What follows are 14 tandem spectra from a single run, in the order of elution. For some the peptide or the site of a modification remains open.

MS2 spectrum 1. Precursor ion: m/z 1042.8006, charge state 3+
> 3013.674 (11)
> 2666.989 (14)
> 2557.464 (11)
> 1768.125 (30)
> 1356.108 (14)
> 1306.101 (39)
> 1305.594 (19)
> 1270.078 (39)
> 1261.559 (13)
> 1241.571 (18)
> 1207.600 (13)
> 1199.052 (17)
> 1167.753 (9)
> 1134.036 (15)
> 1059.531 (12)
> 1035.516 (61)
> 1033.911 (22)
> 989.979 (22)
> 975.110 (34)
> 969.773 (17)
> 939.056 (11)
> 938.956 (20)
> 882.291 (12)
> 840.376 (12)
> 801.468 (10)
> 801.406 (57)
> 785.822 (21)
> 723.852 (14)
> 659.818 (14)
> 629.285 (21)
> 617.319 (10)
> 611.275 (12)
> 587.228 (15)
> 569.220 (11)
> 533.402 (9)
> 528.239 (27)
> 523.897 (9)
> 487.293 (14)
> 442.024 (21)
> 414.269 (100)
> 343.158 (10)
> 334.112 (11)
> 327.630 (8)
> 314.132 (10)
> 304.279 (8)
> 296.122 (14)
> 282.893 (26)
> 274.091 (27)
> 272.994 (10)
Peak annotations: no ion series assigned
Peptide: no confident match

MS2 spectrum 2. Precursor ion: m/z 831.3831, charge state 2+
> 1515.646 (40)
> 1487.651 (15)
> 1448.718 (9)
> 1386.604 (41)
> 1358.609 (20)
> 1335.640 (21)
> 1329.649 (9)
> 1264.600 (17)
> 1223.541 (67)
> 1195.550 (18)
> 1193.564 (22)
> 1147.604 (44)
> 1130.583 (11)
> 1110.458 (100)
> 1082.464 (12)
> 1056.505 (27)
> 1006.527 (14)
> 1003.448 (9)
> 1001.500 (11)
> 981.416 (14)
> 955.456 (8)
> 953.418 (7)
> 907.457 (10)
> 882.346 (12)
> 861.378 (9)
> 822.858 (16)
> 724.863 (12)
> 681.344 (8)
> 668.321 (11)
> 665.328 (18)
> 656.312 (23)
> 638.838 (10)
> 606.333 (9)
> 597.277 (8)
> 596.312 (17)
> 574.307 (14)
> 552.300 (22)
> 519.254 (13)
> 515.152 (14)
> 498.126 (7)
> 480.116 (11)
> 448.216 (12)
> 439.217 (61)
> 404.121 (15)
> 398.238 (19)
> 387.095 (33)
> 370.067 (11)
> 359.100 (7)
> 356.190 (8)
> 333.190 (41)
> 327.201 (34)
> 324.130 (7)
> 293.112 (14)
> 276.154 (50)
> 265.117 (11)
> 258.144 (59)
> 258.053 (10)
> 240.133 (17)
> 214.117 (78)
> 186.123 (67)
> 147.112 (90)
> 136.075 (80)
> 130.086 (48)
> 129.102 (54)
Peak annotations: no ion series assigned
Peptide: no reliable match
A peptide near this m/z would explain some peaks: NVIAAHTEAVHADWK (2+), giving 147.11: y1 | 214.12: b2 | 327.20: b3 | 333.19: y2 | 398.24: b4 | 448.22: y3 | 519.25: y4 | 606.33: b6 | 656.31: y5 | 1006.53: b10 | 1056.51: y9 | 1193.56: y10 | 1264.60: y11 | 1329.65: b13 | 1335.64: y12

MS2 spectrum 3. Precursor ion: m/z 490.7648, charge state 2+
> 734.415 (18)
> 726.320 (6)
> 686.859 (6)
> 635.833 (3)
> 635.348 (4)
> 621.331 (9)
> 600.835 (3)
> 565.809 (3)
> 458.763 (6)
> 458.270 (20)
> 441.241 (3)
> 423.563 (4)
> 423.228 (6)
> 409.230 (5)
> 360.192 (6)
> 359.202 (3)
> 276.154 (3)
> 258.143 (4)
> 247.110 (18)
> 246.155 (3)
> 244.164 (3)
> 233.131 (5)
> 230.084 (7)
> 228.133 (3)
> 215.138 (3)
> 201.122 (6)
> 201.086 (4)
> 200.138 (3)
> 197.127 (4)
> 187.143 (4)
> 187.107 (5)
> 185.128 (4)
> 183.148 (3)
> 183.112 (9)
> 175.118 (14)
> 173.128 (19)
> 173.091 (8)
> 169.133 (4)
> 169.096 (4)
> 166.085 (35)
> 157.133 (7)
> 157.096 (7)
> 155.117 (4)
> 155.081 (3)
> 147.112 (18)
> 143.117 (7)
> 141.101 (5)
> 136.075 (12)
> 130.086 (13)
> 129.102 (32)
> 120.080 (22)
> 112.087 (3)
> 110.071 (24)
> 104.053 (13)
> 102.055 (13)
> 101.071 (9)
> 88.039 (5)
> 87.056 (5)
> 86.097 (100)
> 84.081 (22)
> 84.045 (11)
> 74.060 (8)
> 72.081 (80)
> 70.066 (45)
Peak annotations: no ion series assigned
Peptide: no confident match

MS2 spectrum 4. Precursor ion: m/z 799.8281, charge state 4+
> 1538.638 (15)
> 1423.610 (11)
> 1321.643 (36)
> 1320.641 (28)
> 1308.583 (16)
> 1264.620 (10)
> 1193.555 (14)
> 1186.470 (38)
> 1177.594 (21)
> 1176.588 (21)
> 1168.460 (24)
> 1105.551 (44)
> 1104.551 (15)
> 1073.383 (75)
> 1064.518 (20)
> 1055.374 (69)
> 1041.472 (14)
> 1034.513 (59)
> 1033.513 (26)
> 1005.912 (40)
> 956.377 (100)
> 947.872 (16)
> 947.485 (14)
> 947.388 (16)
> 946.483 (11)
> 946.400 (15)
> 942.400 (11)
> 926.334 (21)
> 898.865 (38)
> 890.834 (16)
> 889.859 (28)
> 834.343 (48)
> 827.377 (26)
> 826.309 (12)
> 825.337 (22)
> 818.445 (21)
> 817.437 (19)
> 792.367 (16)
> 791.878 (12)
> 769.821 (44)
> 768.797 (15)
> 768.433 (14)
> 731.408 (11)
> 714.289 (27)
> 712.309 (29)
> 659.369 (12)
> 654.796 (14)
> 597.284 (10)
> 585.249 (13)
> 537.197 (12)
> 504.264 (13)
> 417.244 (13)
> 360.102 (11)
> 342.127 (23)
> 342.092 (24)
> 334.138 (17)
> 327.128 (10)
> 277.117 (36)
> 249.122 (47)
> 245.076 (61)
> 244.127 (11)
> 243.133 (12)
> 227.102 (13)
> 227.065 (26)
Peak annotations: no ion series assigned
Peptide: not identified
A peptide near this m/z would explain some peaks: FEGSAASESALEQAAK (2+), giving 277.12: b2 | 334.14: b3 | 417.24: y4 | 659.37: y6 | 817.44: y8 | 946.48: y9 | 1033.51: y10 | 1104.55: y11

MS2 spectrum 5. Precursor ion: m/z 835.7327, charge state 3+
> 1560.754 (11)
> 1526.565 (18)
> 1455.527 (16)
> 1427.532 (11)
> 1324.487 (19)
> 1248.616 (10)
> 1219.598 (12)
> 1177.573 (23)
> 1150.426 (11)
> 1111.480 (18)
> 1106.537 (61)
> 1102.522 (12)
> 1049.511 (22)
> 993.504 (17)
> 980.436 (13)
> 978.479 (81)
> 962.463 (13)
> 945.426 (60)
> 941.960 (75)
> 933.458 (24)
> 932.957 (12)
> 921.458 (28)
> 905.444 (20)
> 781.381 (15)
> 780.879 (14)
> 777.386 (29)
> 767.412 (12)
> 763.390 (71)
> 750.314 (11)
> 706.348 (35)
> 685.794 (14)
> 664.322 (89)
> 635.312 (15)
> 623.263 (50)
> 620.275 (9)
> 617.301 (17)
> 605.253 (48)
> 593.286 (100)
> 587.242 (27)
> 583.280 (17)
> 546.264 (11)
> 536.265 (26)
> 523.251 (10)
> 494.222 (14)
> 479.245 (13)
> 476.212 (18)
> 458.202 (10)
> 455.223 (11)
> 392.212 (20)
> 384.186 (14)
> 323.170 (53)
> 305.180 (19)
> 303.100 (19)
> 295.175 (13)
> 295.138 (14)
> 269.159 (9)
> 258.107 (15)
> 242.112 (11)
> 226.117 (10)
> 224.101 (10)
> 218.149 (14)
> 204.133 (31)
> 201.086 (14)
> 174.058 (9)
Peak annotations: 392.21: y4 | 479.25: y5 +S | 593.29: y6 +N | 1106.54: y11-H2O | 617.30: b12-H2O²⁺
Peptide: QSRLSSSSSTTEEDGIFVNSASSK isolated at M+1 (prob. 25%); NTNKDPEIPPAYSTMDLVNEEK (prob. 25%)
More than one sequence is compatible with the scan.

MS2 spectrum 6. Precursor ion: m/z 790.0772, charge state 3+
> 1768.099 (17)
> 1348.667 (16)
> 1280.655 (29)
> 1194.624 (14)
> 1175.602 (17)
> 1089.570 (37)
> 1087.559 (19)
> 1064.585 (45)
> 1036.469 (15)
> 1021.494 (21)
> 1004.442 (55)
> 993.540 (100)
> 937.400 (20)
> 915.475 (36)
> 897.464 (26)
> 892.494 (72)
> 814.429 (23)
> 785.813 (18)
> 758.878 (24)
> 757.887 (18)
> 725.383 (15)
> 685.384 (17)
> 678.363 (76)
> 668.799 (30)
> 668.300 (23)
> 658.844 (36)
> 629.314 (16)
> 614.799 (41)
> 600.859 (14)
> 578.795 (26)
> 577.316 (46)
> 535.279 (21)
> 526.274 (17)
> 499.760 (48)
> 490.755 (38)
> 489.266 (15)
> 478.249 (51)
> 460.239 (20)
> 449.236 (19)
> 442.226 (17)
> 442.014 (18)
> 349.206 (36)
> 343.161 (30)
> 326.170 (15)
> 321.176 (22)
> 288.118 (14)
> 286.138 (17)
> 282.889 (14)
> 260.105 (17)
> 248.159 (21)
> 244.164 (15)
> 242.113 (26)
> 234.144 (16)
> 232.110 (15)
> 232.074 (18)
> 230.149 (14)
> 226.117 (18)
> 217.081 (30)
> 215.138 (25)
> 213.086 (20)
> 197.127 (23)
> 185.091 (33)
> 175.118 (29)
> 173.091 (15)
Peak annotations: no ion series assigned
Peptide: no confident match

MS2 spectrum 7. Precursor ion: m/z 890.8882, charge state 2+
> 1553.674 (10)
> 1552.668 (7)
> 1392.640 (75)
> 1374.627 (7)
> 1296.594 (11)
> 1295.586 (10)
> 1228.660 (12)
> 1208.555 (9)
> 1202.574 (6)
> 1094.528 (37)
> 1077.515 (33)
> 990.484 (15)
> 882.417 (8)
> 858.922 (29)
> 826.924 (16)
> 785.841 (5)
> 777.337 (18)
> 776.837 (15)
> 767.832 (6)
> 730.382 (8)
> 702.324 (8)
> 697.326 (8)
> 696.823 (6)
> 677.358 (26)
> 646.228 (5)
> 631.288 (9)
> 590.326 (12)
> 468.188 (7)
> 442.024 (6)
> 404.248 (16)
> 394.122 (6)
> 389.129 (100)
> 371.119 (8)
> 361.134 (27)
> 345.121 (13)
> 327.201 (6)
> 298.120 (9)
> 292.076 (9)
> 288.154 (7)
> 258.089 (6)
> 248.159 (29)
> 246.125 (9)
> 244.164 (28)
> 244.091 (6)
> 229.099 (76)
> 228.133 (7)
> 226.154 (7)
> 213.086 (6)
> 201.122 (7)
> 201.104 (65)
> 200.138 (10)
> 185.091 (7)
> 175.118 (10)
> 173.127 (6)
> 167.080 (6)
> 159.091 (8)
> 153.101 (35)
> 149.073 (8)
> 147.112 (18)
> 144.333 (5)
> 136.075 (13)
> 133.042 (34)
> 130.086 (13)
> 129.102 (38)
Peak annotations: no ion series assigned
Peptide: not identified

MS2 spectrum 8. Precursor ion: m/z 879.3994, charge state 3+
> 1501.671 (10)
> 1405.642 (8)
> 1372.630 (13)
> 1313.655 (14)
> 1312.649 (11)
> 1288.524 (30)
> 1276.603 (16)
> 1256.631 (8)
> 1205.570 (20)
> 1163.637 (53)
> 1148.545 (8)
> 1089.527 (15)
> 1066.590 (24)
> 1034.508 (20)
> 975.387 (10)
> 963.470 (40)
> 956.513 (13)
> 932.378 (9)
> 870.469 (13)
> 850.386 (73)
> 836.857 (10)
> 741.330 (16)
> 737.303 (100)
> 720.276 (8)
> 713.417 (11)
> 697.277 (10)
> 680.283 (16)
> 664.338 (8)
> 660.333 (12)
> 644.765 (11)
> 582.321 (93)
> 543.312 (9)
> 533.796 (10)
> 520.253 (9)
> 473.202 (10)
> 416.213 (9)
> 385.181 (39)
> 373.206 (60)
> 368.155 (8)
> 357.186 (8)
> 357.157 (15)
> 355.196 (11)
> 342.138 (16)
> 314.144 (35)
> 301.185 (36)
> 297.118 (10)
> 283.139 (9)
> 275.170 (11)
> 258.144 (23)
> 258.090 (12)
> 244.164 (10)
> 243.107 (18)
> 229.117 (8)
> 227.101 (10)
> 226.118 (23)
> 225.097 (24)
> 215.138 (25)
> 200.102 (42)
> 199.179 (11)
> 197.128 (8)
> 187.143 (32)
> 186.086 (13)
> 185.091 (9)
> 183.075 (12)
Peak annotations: no ion series assigned
Peptide: no reliable match

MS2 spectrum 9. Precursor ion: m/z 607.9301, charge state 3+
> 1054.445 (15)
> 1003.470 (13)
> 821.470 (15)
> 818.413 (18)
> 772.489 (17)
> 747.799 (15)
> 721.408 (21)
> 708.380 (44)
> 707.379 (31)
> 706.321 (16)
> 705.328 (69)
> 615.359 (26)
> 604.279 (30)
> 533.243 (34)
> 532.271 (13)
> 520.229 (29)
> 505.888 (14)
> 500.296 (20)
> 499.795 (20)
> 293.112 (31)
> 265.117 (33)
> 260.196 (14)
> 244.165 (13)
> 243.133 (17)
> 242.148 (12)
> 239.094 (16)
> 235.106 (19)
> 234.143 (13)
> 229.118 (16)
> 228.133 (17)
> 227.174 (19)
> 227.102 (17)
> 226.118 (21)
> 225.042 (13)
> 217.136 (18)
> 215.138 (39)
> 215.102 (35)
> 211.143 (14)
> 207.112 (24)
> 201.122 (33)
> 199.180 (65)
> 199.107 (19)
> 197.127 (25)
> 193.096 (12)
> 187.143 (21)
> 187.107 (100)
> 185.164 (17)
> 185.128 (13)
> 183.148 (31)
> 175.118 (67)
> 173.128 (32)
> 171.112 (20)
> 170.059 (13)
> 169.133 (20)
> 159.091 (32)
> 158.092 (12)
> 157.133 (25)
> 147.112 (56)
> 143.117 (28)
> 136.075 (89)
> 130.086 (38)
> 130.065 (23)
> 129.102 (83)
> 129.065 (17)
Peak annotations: no ion series assigned
Peptide: no reliable match

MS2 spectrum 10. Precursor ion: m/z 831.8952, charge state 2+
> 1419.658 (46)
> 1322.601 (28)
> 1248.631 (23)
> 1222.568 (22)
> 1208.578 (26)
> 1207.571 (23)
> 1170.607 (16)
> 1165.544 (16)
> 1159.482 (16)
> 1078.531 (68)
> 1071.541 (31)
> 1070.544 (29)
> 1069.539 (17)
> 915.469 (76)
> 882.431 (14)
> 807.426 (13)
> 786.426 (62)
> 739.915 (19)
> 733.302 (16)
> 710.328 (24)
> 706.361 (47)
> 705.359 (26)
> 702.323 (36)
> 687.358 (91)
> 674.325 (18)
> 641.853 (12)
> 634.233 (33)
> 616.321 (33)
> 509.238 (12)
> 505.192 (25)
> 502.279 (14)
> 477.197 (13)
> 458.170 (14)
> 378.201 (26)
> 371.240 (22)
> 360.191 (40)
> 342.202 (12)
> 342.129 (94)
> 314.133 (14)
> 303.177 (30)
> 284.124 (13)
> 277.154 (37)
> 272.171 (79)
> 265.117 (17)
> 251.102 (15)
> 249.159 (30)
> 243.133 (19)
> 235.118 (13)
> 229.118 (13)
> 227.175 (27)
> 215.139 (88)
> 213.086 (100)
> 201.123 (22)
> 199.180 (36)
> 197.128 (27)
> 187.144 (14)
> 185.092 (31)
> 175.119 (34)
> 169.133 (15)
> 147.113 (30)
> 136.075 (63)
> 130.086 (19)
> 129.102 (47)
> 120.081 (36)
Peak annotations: 175.12: y1 +R | 272.17: y2 +P | 371.24: y3 +V | 502.28: y4 +M | 616.32: y5 +N | 687.36: y6 +A | 786.43: y7 +V | 915.47: y8 +E | 1078.53: y9 +Y | 1207.57: y10 +E | 1322.60: y11 +D | 1419.66: y12 +P | 710.33: y12²⁺ | 243.13: b2 +EL | 215.14: a2 | 342.13: PDE internal | 505.19: PDEY internal | 634.23: PDEYE internal | 733.30: PDEYEV internal | 136.08: imm Y | 1208.58: y10 M+1
Peptide: ELPDEYEVANMVPR isolated at M+1 (prob. 90%)
Formula: C72H112N18O25S; Theoretical neutral mass: 1660.7767 Da; Stretches of unproven order: E1-L2

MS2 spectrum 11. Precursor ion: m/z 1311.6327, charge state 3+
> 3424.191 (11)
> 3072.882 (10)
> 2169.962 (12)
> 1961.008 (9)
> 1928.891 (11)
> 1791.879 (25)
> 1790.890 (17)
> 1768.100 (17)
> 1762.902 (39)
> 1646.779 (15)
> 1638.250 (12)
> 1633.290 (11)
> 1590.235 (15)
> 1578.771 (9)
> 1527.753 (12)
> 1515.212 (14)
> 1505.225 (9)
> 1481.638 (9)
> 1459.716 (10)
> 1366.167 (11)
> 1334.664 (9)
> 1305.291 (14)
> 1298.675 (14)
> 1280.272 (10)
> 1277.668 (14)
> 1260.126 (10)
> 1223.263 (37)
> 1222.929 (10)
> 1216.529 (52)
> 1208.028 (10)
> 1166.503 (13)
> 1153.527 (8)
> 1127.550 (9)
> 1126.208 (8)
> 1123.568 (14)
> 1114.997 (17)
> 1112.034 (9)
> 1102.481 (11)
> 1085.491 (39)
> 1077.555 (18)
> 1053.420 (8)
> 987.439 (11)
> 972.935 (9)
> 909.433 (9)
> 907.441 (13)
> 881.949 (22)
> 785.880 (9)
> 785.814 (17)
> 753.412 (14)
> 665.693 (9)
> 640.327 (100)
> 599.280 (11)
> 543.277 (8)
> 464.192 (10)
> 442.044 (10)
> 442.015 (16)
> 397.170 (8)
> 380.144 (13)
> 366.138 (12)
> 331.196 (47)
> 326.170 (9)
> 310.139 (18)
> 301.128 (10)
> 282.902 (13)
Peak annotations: no ion series assigned
Peptide: no reliable match

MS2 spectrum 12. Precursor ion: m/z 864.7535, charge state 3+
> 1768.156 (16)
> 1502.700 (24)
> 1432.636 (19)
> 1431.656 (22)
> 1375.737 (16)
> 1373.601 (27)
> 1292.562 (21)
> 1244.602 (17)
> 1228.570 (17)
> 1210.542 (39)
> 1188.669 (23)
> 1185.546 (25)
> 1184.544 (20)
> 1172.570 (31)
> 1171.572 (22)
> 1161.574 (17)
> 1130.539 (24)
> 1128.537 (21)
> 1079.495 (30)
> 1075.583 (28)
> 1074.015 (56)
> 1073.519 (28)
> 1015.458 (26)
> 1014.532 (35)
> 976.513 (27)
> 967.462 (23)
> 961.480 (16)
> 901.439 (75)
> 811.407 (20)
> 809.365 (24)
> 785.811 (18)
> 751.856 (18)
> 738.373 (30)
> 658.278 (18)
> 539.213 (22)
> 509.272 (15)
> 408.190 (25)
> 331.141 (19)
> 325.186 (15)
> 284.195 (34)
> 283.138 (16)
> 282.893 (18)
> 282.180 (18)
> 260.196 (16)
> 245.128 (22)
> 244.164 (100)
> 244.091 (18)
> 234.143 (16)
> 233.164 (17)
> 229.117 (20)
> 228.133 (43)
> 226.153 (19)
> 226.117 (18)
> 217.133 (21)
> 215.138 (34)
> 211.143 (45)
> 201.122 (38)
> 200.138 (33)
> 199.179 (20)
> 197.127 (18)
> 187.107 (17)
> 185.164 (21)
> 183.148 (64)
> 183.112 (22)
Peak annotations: no ion series assigned
Peptide: unidentified

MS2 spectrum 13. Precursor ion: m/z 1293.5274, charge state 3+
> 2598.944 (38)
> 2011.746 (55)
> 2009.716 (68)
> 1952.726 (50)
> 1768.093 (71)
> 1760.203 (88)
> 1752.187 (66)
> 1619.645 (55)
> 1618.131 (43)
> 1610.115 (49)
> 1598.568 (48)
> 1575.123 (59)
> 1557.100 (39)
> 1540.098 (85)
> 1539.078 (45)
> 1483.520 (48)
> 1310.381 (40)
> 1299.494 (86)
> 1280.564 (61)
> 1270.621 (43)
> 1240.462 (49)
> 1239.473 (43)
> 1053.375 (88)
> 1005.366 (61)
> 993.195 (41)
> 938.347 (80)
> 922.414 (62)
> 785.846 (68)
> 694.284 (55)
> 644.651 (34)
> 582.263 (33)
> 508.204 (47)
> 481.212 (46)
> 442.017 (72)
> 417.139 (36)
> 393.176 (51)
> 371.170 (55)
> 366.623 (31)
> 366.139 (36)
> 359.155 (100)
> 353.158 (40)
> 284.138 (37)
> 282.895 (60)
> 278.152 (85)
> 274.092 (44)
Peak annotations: no ion series assigned
Peptide: unknown

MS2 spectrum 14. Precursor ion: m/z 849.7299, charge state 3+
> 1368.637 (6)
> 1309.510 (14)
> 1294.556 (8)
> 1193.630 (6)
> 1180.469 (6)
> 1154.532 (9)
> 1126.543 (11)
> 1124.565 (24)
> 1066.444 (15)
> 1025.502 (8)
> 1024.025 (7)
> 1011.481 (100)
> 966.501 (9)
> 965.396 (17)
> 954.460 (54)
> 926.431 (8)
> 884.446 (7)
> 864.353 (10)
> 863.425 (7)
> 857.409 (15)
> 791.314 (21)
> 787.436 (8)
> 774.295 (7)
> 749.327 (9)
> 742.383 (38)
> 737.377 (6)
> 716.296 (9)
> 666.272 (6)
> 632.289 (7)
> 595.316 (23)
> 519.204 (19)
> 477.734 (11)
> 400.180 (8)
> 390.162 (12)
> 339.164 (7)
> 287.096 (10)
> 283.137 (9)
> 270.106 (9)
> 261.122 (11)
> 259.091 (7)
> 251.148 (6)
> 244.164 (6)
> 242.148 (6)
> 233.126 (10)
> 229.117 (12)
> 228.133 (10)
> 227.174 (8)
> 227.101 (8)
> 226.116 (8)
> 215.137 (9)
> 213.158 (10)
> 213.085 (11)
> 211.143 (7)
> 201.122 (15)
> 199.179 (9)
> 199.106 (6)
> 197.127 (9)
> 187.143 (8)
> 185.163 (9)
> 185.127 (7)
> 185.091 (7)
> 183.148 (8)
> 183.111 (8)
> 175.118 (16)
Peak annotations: no ion series assigned
Peptide: none found

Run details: The biological source of the sample is Sparus aurata. Sample conditions: material: skin mucus; treatment: hypoxia. The protease here was trypsin. Acquisition instrument: Q Exactive.